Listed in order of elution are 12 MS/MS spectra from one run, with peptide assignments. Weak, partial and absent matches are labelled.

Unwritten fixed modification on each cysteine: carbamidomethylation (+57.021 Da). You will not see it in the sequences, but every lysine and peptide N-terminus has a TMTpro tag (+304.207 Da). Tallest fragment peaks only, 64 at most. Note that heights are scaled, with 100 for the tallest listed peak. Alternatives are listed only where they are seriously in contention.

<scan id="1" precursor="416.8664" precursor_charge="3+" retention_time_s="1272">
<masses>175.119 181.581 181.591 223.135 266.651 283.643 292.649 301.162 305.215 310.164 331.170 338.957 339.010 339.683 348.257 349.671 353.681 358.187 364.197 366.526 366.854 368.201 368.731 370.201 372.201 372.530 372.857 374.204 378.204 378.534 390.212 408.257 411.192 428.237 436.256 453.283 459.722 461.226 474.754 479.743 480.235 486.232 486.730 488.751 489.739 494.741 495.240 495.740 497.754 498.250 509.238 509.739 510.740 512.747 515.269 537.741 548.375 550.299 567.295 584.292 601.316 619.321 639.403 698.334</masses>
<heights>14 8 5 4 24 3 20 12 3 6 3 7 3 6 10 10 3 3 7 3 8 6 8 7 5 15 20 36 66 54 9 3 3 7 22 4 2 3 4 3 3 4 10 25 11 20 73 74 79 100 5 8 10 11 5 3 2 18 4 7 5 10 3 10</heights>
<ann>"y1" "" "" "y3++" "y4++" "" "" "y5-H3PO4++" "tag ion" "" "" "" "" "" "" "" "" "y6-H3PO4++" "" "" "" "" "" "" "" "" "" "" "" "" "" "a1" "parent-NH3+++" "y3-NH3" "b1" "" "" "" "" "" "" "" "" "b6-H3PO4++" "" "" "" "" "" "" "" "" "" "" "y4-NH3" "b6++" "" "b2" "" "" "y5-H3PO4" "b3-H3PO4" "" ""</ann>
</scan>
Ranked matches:
1. MNS[Phospho]SNRR (fairly high)
Mods: phosphorylation on S3
Calculated mass: 1247.5767 Da
Share of listed intensity explained: 17%
Bonds covered: 5 of 6
Protein match: Protein GPR89, putative (PF3D7_1008500, Q8IJV9)
Protein positions: 572-578
Species: Plasmodium falciparum

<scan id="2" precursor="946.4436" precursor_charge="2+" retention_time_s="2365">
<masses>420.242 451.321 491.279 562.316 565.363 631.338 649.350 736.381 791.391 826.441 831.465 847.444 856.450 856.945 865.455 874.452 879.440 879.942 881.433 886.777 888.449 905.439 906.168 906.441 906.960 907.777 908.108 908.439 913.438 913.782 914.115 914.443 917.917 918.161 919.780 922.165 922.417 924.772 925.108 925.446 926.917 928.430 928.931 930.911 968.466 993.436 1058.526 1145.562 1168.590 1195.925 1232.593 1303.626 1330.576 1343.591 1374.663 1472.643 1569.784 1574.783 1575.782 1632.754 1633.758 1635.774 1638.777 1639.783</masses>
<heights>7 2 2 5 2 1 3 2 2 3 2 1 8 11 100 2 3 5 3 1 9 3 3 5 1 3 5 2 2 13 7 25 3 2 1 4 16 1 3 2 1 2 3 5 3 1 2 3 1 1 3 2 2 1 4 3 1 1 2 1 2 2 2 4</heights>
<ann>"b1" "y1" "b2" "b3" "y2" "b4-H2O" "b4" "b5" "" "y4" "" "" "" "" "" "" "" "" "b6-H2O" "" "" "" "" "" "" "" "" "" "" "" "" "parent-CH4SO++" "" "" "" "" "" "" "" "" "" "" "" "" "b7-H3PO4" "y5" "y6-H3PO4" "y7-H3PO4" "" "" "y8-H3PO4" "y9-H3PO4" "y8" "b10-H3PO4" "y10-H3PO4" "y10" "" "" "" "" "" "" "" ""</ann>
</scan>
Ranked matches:
1. DAASSYS[Phospho]M[Oxidation]NNK (high)
Mods: phosphorylation on S7 and oxidation on M8
Calculated mass: 1890.8680 Da
Share of listed intensity explained: 24%
Bonds covered: 9 of 10
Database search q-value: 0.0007
Protein match: Uncharacterized protein (PF3D7_1207000, Q8I5X5)
Protein positions: 1693-1703
Species: Plasmodium falciparum

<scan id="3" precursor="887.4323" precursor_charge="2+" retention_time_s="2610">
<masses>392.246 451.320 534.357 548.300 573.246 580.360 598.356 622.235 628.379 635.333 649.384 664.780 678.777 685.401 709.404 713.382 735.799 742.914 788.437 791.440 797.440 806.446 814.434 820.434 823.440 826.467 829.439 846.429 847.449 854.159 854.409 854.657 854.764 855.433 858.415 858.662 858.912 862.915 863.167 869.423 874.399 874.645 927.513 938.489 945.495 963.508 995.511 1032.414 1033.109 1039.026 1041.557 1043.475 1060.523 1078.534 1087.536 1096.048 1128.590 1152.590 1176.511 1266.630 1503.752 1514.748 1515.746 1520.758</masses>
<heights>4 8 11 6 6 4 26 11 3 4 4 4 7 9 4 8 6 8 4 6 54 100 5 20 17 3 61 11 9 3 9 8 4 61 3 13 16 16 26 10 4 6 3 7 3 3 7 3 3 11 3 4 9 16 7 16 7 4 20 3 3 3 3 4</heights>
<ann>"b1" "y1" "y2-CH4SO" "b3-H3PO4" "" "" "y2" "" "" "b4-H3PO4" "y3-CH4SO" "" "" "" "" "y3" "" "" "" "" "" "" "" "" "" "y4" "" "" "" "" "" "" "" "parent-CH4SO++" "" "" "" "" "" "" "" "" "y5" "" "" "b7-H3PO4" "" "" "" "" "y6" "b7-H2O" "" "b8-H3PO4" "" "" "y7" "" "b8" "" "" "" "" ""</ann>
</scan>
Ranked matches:
1. SSS[Phospho]SNTIDM[Oxidation]K (low)
2. SS[Phospho]SSNTIDM[Oxidation]K (very low)
These differ only in where the modification sits.
Protein match: MATH and LRR domain-containing protein PFE0570w (PFE0570w, Q8I3Z1)
Protein positions: 8398-8407
Species: Plasmodium falciparum

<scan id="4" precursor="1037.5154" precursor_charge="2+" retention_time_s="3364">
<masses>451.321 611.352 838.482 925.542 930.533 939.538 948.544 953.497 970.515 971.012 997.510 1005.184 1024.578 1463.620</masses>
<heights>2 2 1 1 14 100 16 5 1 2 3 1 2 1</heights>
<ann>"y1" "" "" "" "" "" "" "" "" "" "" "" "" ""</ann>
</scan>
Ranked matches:
1. S[Phospho]NENTIISRGS[Phospho]K (very low)
2. S[Phospho]NENTIIS[Phospho]RGSK (very low)
3. SNENTIIS[Phospho]RGS[Phospho]K (very low)
4. SNENT[Phospho]IIS[Phospho]RGSK (very low)
These differ only in where the modification sits.

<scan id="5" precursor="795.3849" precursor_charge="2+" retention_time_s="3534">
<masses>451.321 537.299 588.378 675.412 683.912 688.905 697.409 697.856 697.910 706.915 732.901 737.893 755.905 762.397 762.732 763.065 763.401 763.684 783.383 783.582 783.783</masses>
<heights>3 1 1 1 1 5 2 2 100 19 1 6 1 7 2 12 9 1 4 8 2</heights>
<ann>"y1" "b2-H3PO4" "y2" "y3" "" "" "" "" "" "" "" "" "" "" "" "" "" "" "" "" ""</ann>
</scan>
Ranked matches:
1. S[Phospho]YS[Phospho]LSHK (medium)
2. S[Phospho]Y[Phospho]SLSHK (very low)
These differ only in where the modification sits.
Protein match: Uncharacterized protein (PF3D7_1308000, C0H5A5)
Protein positions: 84-90
Species: Plasmodium falciparum

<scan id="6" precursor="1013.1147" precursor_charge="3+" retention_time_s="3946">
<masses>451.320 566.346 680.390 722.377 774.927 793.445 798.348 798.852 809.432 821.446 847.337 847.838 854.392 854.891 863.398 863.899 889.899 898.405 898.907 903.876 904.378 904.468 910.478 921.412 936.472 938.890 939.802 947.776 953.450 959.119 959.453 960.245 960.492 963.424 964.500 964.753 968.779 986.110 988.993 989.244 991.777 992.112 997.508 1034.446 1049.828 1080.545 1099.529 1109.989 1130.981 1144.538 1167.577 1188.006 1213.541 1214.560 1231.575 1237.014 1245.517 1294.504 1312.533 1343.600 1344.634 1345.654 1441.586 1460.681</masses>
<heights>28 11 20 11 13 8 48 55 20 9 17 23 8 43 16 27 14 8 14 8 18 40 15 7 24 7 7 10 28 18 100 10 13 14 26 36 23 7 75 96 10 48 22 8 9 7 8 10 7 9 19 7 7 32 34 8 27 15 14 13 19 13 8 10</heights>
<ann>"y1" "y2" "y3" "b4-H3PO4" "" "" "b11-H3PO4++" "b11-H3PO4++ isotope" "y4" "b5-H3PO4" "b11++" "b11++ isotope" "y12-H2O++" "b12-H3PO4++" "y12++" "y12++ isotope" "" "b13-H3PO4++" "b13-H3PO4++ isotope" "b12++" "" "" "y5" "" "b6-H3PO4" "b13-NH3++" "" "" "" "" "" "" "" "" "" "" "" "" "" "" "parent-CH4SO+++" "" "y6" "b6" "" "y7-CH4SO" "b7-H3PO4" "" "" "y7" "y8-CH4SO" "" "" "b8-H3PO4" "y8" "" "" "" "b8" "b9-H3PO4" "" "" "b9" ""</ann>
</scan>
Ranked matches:
1. YQGS[Phospho]VDYDEHDISM[Oxidation]STENDK (high)
Mods: phosphorylation on S4 and oxidation on M14
Calculated mass: 3036.3193 Da
Share of listed intensity explained: 44%
Bonds covered: 12 of 19
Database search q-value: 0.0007
Protein match: Protein DOP1 homolog PFC0245c (PFC0245c, O97239)
Protein positions: 492-511
Species: Plasmodium falciparum

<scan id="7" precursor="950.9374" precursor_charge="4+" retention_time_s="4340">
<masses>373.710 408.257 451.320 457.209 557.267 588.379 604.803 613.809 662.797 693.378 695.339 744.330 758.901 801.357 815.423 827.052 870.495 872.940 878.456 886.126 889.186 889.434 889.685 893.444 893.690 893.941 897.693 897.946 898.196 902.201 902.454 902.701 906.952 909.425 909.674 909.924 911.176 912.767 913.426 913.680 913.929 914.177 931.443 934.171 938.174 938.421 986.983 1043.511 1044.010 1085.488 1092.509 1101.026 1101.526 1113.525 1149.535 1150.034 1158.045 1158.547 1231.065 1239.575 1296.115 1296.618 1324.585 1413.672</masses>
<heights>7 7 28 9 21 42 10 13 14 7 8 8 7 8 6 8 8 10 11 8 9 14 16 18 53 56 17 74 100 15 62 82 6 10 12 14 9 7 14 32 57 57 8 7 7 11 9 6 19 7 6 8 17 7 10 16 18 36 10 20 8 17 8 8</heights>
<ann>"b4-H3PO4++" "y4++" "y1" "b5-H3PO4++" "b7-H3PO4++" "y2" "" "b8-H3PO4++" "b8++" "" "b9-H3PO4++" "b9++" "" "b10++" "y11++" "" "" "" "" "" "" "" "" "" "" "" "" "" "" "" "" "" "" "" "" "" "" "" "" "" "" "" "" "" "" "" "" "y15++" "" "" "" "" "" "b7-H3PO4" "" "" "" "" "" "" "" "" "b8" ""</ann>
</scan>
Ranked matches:
1. RESS[Phospho]S[Phospho]SLLYNNNNNNNMNNINNNIHK (low)
2. RES[Phospho]SS[Phospho]SLLYNNNNNNNMNNINNNIHK (very low)
3. RES[Phospho]S[Phospho]SSLLYNNNNNNNMNNINNNIHK (very low)
These differ only in where the modification sits.

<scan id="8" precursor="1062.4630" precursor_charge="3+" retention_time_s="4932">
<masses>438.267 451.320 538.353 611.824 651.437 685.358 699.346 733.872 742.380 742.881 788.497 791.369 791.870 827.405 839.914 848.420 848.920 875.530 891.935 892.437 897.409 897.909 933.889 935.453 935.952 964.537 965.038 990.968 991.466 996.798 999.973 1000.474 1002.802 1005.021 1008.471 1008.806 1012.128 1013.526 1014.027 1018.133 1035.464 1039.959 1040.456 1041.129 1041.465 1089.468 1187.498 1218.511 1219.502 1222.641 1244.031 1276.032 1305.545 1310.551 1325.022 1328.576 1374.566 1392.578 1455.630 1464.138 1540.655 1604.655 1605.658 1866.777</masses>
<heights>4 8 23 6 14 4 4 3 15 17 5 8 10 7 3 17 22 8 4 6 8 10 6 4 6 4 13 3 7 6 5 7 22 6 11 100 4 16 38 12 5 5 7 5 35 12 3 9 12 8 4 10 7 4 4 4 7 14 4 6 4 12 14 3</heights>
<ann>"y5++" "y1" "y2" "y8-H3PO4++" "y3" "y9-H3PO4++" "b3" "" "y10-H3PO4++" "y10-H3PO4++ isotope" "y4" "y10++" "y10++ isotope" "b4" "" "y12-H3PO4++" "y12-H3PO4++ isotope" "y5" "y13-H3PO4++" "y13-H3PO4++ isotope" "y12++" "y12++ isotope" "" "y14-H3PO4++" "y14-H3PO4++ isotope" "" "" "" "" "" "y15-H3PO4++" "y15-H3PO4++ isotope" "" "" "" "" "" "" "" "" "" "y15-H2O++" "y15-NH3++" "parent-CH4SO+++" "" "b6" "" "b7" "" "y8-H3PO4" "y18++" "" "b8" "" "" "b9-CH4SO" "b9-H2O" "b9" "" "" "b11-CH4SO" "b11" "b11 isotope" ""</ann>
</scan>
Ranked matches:
1. CSFQM[Oxidation]DESSPDNFYS[Phospho]DSHLSK (high)
Mods: oxidation on M5 and phosphorylation on S15
Calculated mass: 3184.3652 Da
Share of listed intensity explained: 49%
Bonds covered: 12 of 20
Protein match: N-alpha-acetyltransferase 40 (PF3D7_1323300, Q8IE83)
Protein positions: 319-339
Species: Plasmodium falciparum

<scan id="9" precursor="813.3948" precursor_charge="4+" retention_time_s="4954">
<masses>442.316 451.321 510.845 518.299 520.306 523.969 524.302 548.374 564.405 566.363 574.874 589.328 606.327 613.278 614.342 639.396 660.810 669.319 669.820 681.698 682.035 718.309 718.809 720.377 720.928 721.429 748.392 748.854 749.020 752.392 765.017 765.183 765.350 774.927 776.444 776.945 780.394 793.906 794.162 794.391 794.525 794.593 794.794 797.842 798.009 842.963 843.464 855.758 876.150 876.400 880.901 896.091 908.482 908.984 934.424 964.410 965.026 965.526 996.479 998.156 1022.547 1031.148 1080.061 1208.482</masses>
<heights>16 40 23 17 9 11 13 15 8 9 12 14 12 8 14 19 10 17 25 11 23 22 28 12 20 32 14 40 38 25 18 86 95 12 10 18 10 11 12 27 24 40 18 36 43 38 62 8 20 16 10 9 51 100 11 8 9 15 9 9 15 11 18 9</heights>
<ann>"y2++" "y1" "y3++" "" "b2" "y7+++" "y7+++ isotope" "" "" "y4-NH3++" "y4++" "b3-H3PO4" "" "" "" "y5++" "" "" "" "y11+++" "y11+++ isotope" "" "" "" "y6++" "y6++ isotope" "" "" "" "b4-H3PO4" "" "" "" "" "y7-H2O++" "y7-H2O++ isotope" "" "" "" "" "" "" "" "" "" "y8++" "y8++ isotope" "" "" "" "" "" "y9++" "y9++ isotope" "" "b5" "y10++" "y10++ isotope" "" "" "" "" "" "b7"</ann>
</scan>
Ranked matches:
1. TNS[Phospho]YNEDNLMDEYEQHKK (fairly high)
Mods: phosphorylation on S3
Calculated mass: 3249.5471 Da
Share of listed intensity explained: 41%
Bonds covered: 13 of 17
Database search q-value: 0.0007
Protein match: Bromodomain protein 2, putative (PF3D7_1212900, Q8I5S4)
Protein positions: 472-489
Species: Plasmodium falciparum

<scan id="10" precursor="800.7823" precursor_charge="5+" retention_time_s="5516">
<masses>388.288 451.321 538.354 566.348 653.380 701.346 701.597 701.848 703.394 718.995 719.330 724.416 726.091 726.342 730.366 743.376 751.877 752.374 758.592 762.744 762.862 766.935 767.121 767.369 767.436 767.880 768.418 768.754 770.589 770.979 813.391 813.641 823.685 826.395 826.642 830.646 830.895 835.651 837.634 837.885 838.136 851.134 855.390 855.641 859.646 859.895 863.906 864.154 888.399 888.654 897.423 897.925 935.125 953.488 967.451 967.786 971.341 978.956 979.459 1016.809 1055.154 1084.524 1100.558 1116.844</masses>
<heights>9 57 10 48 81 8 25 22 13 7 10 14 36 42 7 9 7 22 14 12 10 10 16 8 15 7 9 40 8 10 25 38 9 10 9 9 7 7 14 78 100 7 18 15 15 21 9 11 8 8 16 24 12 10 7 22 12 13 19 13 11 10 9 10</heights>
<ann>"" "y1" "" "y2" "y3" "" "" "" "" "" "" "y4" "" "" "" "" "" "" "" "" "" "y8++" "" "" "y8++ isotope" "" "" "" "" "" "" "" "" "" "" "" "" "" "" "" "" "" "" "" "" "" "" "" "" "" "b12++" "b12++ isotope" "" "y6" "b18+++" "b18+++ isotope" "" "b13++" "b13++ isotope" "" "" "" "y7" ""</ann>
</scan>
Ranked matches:
1. HLEDLERSNS[Phospho]DIYSES[Phospho]QKFDNASDK (very low)
2. HLEDLERSNS[Phospho]DIYS[Phospho]ESQKFDNASDK (very low)
3. HLEDLERS[Phospho]NSDIYSES[Phospho]QKFDNASDK (very low)
4. HLEDLERS[Phospho]NSDIYS[Phospho]ESQKFDNASDK (very low)
These differ only in where the modification sits.

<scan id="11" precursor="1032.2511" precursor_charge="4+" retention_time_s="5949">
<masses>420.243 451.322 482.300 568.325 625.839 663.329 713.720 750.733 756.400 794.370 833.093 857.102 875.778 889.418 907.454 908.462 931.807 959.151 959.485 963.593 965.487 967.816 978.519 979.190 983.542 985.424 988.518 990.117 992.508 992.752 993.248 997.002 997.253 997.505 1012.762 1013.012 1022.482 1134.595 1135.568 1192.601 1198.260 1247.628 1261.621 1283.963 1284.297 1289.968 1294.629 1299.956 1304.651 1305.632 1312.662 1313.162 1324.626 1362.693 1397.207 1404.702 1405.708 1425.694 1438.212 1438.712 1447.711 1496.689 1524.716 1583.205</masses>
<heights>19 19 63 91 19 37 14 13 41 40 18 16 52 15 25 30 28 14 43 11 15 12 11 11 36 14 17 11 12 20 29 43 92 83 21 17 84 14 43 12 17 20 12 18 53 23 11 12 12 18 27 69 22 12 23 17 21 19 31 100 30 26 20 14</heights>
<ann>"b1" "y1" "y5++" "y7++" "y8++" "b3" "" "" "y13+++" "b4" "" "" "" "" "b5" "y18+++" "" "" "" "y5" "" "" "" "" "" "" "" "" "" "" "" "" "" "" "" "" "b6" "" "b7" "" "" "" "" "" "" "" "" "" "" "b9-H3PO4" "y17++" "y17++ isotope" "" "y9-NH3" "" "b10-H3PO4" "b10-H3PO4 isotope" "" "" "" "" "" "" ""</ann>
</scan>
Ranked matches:
1. DNEMLDITS[Phospho]VGANDEYKYEDGDNLERK (low)
2. DNEMLDIT[Phospho]SVGANDEYKYEDGDNLERK (very low)
These differ only in where the modification sits.
Protein match: Chromodomain-helicase-DNA-binding protein 1 homolog, putative (PF3D7_1023900, Q8IJG6)
Protein positions: 2924-2950
Species: Plasmodium falciparum

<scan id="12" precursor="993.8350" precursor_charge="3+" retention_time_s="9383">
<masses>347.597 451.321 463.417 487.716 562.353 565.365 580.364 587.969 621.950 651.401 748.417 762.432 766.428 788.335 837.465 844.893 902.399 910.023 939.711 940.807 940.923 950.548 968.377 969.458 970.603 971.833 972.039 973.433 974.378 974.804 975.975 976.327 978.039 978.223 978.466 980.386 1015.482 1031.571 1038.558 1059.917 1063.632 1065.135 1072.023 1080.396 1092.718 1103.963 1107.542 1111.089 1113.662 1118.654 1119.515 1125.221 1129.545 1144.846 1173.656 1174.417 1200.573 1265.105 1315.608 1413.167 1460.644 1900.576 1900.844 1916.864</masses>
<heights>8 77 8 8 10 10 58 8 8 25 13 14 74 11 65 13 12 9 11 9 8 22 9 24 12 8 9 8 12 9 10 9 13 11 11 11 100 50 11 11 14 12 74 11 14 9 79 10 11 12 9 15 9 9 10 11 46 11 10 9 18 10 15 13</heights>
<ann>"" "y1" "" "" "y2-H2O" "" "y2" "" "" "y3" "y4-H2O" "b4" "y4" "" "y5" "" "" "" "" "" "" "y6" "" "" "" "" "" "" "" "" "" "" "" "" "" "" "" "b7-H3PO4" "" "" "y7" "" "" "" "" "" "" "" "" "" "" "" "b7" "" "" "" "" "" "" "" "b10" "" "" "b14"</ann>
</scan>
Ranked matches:
1. TQDIS[Phospho]SISDEDIDIILADAEK (low)
2. TQDISS[Phospho]ISDEDIDIILADAEK (low)
These differ only in where the modification sits.
Protein match: Chromatin remodeling protein (PF3D7_1104200, Q8IIW0)
Protein positions: 807-827
Species: Plasmodium falciparum

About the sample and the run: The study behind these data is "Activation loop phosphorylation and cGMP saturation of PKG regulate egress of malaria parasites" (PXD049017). Species sampled: Plasmodium falciparum 3D7. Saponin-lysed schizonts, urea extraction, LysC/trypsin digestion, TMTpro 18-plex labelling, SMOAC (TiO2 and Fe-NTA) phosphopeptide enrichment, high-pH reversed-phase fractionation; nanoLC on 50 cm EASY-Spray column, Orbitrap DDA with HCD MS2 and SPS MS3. The sample: strain: 3D7; material: schizonts; treatment: compound 2 for 2 h then washout for 15 min; extract: phosphopeptides (SMOAC TiO2 and Fe-NTA), high pH reversed-phase fraction; tmt mix: PKG-GFP control, pkg T695A and pkg T695E lines (rapamycin treated), 3 biological x 2 technical replicates; fraction: 4. Proteins were proteolysed with trypsin. MS instrument: Orbitrap Eclipse | fragmentation: CID.